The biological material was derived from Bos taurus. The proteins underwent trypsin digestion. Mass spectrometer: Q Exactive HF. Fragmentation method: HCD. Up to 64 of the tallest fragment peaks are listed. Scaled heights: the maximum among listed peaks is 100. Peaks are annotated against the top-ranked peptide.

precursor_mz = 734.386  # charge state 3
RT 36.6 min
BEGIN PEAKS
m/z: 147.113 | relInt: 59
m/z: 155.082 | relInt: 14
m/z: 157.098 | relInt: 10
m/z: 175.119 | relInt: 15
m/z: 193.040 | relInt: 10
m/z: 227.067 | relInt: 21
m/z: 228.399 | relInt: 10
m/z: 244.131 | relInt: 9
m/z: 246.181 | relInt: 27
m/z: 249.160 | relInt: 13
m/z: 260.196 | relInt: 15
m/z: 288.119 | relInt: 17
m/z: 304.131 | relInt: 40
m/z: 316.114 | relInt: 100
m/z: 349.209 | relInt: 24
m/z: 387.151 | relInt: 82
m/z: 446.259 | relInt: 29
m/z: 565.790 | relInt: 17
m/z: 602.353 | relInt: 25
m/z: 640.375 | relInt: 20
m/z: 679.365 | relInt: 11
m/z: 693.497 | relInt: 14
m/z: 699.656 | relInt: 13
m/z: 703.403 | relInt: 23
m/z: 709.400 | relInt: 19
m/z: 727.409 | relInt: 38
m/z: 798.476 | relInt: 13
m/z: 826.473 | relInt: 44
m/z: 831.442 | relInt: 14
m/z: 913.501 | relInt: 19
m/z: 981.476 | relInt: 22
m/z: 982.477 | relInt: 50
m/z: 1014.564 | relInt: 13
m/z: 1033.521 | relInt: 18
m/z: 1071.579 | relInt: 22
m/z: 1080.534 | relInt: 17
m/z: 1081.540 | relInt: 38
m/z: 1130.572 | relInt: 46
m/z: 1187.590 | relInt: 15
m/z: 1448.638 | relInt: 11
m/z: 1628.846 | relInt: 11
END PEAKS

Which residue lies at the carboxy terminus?
K, lysine.

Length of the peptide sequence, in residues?
A total of 22 residues.

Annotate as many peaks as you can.
* 147.113 = y1 +K
* 246.181 = y2 +V
* 446.259 = y4 +AE
* 602.353 = y6 +GV
* 703.403 = y7 +T
* 831.442 = y8 +Q
* 1033.521 = y10 +SD
* 1130.572 = y11 +P
* 565.790 = y11^2
* 1187.590 = y12 +G
* 640.375 = b6
* 727.409 = b7 +S
* 826.473 = b8 +V
* 913.501 = b9 +S
* 1014.564 = b10 +T
* 1071.579 = b11 +G
* 709.400 = b7-18
* 155.082 = int GP
* 157.098 = int GV

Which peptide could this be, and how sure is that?
- RVVLGDSVSTGPSDQTGVAEVK: 99%